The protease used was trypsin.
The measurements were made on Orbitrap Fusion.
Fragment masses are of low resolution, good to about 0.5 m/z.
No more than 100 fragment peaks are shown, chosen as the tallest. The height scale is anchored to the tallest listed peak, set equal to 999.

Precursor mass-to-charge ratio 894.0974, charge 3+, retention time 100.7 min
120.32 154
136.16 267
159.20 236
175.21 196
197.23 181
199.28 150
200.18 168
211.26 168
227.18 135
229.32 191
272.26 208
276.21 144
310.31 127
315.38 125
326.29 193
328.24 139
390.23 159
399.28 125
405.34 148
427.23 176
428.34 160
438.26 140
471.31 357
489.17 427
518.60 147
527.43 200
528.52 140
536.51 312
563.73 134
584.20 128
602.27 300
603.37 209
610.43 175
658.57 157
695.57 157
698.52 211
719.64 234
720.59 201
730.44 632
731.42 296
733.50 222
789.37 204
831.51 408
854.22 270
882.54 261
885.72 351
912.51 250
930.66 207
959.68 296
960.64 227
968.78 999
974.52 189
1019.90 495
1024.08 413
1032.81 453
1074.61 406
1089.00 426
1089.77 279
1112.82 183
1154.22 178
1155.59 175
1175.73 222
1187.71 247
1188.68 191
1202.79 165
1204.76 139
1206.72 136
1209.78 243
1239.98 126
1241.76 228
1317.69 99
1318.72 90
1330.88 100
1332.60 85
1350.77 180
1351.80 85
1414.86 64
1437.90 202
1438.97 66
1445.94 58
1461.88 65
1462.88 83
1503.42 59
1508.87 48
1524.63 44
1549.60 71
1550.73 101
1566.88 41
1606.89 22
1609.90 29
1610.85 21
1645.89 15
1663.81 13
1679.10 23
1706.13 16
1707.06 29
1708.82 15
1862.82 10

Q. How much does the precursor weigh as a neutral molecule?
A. Neutral mass: 2679.270 Da; formula: (m/z − 1.00728) × 3.

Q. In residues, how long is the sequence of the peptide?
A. It contains 23 residues.

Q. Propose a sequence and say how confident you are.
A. QAVQSMVQQAMQYIDQTPDIETR
Estimated confidence: 0.98
Other possibilities: n/a

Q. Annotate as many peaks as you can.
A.
imm Y	136.16
y1	175.21
b2	200.18
y2	276.21
a4	399.28
y3	405.34
b4	427.23
b10^2	536.51
y6	730.44
y6 13C	731.42
y7	831.51
y8	959.68
y8 13C	960.64
y16^2	968.78
b18^2	1024.08
y9	1074.61
y10	1187.71
y10 13C	1188.68
b11	1202.79
y11	1350.77
y11 13C	1351.80
y12-NH3	1461.88
b14	1606.89
y13	1609.90
y13 13C	1610.85